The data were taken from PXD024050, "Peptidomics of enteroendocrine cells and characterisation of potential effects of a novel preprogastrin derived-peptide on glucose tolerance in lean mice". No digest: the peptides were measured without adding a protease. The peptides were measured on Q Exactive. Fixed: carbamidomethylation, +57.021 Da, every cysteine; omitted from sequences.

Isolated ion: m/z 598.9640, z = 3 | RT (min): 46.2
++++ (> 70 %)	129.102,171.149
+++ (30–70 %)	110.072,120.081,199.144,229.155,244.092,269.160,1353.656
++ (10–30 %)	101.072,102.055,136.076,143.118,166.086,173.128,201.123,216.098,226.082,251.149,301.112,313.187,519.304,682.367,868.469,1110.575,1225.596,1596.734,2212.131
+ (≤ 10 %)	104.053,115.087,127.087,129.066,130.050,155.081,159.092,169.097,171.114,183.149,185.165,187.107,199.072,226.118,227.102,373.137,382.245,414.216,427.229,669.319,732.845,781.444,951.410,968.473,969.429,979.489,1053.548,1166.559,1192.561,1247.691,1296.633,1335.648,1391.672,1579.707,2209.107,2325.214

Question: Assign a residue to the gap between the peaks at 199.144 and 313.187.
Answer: Here the gap is 114.043, a match for asparagine (N) with its residue mass of 114.043.

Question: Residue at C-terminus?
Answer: Leucine or isoleucine (L/I)

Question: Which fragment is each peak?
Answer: 269.160 -> y2, 382.245 -> y3, 519.304 -> y4, 682.367 -> y5, 868.469 -> y7, 1053.548 -> y9, 1110.575 -> y10, 1225.596 -> y11, 1296.633 -> y12, 1353.656 -> y13, 1596.734 -> y15, 199.144 -> b2, 313.187 -> b3, 251.149 -> y2-H2O, 1335.648 -> y13-H2O, 732.845 -> y14-H2O++, 1579.707 -> y15-NH3, 171.149 -> a2, 129.066 -> GA internal, 169.097 -> SV-H2O internal, 187.107 -> SV internal, 216.098 -> QS internal, 226.082 -> NE-H2O internal, 244.092 -> NE internal, 301.112 -> NEG internal, 373.137 -> EGAD internal, 414.216 -> YHI internal, 101.072 -> imm. Q, 102.055 -> imm. E, 110.072 -> imm. H, 136.076 -> imm. Y

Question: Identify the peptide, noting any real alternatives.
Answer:
* VVNEGADGGQSVYHIHL | 0.99

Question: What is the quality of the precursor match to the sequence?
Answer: Theoretical m/z = 598.9638, thus error = +0.3 ppm.